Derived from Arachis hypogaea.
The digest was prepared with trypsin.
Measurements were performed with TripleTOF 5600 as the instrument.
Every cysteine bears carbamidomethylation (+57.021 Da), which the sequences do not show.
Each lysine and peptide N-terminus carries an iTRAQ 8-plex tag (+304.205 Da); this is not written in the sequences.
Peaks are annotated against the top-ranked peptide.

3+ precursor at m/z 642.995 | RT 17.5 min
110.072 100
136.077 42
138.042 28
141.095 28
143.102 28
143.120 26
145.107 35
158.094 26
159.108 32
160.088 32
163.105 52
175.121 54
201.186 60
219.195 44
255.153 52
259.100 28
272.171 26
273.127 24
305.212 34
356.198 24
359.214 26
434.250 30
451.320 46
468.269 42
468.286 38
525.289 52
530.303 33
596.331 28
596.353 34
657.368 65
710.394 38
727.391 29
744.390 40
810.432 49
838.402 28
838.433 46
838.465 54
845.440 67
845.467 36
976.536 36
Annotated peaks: 175.121 -> y_1 +R | 272.171 -> y_2 +P | 657.368 -> y_7 | 744.390 -> y_8 +S | 845.440 -> y_9 +T | 468.269 -> b_1 +Y | 525.289 -> b_2 +G | 596.331 -> b_3 +A | 838.433 -> b_5 +NQ | 158.094 -> y_1-NH3 | 356.198 -> y_3-NH3 | 810.432 -> a_5 | 136.077 -> imm. Y | 305.212 -> cleaved tag
Best hit: YGANQLMTSGGAVTPR
Match confidence: 99%
Modified residues: only the fixed ones
Elemental formula: C75[13C]7H135N24[15N]O26S
Intensity explained: 37%
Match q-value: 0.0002
From protein: SCP domain-containing protein (Ahy_B01g052515, A0A445APP9)